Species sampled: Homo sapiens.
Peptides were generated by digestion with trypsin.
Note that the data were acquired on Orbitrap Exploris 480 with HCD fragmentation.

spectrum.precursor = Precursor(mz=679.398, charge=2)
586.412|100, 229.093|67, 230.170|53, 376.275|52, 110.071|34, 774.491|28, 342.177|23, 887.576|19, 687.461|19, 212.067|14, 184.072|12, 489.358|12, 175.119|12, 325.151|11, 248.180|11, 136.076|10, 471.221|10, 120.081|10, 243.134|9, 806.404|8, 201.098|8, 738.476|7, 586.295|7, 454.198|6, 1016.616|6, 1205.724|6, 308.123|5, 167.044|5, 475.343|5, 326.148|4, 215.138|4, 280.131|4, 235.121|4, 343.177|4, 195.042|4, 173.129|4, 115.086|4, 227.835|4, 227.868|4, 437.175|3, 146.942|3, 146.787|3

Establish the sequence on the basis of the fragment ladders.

Neutral mass 1356.781 Da (precursor m/z 679.398, 2+).

The y series goes from the C-terminus, and its starting value is water plus a proton (19.018):
y1 376.275: +357.257 = K(+229.16)
y2 489.358: +113.083 = L/I
y3 586.412: +97.054 = P
y4 687.461: +101.049 = T
y5 774.491: +87.030 = S
y6 887.576: +113.085 = L/I
y7 1016.616: +129.040 = E
End of the y ladder to MH+: 341.17 = a stretch that the mass alone does not identify

Here is the b series, read from the N-terminus and starting from a proton (1.007):
b2 229.093: +228.086 = maybe M + P, or N + N; order not shown
b3 342.177: +113.084 = L/I
b4 471.221: +129.044 = E

Partial sequence: [228.086]LELSTPLK[+229.1629]. I and L are not distinguished.

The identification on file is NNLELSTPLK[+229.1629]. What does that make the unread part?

Gap 228.086 -> NN (228.086)
Peptide mass: 1356.782 Da (calculated).

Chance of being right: 99%
Peak identities: 376.275: y1, 489.358: y2, 586.412: y3, 687.461: y4, 774.491: y5, 887.576: y6, 1016.616: y7, 229.093: b2, 342.177: b3, 471.221: b4, 212.067: b2-NH3, 325.151: b3-NH3, 454.198: b4-NH3, 201.098: a2, 215.138: internal LE-CO, 243.134: internal LE, 230.170: tag ion